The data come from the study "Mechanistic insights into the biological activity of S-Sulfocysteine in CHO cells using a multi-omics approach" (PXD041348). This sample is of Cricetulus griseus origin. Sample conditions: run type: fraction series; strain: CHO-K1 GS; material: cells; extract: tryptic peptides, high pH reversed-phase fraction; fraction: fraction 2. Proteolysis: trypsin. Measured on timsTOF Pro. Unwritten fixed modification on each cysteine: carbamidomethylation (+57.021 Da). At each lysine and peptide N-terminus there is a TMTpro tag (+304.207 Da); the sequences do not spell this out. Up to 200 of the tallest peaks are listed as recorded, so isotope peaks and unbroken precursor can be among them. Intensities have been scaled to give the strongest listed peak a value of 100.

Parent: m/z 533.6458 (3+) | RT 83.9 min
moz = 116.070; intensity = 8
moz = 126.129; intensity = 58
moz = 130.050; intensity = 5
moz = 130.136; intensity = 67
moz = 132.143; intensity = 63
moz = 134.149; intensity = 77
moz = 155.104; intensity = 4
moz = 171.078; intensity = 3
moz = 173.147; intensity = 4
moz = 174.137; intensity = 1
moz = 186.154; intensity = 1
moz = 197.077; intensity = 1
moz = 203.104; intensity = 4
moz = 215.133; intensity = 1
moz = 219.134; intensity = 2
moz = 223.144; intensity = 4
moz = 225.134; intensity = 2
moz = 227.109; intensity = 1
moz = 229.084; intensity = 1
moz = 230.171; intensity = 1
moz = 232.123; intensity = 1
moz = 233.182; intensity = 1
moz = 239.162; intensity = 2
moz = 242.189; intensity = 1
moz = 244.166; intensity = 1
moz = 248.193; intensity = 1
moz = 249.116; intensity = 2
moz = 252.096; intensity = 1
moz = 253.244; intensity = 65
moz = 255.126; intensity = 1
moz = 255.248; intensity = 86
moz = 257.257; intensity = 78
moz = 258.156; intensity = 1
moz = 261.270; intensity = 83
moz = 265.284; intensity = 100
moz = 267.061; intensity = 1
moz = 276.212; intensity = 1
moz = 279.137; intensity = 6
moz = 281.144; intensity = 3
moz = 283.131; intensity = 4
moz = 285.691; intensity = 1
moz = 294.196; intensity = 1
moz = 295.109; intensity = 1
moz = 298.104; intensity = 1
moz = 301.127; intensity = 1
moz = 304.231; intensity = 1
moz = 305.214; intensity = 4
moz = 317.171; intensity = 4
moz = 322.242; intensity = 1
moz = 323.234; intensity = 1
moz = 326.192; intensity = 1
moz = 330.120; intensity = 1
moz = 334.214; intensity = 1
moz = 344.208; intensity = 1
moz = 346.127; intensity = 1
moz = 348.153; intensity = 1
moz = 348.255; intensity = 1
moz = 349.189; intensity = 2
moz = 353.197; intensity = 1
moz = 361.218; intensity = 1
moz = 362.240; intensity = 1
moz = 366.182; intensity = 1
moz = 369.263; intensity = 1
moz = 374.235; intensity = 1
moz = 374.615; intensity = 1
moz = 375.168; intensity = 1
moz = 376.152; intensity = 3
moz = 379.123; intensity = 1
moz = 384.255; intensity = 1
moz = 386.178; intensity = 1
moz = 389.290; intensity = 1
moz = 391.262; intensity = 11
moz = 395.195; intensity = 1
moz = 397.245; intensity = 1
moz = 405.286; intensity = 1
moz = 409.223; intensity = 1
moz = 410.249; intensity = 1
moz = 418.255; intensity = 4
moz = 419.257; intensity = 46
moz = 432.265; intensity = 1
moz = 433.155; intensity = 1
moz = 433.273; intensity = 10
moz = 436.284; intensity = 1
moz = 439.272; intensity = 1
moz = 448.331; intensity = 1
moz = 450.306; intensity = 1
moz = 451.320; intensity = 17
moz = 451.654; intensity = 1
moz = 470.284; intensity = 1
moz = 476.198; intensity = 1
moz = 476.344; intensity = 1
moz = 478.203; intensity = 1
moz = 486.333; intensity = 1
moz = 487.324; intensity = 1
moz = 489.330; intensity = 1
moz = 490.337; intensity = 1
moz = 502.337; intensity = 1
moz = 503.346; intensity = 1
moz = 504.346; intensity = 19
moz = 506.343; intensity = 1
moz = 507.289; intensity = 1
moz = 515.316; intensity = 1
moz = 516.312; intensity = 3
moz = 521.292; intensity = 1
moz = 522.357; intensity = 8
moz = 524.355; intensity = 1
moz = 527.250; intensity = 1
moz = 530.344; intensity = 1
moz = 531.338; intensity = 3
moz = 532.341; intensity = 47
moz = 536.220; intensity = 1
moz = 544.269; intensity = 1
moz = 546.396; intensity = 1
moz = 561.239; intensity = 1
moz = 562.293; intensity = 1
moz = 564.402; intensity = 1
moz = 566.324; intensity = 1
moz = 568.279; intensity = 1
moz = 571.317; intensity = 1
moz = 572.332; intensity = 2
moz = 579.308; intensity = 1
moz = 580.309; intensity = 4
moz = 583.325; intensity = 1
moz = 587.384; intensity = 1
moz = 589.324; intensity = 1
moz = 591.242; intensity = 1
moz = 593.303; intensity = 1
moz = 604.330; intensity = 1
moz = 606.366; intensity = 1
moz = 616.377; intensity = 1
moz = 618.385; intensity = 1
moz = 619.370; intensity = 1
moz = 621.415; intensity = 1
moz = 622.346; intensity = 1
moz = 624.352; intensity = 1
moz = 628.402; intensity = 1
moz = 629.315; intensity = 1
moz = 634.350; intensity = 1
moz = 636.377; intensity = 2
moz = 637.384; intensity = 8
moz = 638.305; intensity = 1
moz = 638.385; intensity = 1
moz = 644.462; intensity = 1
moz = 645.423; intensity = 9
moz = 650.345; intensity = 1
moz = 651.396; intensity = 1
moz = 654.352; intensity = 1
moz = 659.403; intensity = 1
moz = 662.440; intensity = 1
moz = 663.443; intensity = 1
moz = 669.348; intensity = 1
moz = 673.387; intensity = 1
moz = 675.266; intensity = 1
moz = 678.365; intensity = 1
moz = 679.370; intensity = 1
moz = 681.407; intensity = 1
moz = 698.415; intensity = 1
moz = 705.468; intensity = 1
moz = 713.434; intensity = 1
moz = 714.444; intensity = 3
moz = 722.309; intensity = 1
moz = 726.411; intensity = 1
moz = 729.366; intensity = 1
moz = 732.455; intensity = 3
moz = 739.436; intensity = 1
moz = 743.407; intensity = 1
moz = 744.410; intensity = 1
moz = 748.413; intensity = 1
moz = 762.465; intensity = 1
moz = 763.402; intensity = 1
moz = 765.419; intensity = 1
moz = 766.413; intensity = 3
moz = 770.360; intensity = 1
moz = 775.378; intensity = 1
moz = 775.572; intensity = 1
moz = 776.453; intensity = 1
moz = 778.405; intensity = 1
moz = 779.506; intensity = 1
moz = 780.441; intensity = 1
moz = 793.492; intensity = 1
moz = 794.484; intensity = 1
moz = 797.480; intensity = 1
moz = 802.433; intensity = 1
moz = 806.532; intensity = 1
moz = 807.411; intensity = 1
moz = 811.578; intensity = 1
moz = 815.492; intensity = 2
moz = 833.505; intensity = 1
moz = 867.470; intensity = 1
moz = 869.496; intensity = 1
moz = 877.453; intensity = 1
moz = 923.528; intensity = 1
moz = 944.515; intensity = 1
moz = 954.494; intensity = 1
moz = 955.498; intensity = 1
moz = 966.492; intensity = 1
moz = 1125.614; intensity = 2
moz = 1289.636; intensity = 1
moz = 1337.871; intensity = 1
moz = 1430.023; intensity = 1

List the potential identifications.
NIISTEDAK [almost certain]

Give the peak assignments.
reporter at 126.129, reporter at 130.136, reporter at 132.143, reporter at 134.149, tag ion at 305.214, a1 at 391.262, b1 at 419.257, y1 at 451.320, a2 at 504.346, b2-NH3 at 515.316, y2 at 522.357, y3-H2O at 619.370, b3-NH3 at 628.402, y3 at 637.384, y3 M+1 at 638.385, b3 at 645.423, b4-H2O at 714.444, b4 at 732.455, y4-H2O at 748.413, b5-H2O at 815.492, b5 at 833.505, y5 at 867.470

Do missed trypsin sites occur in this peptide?
There are none.

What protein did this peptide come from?
Telomere length and silencing protein 1 homolog isoform X2 (C6H9orf78, G3IGZ6), residues 186 to 194.

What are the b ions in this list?
b1, b3, b4 and b5.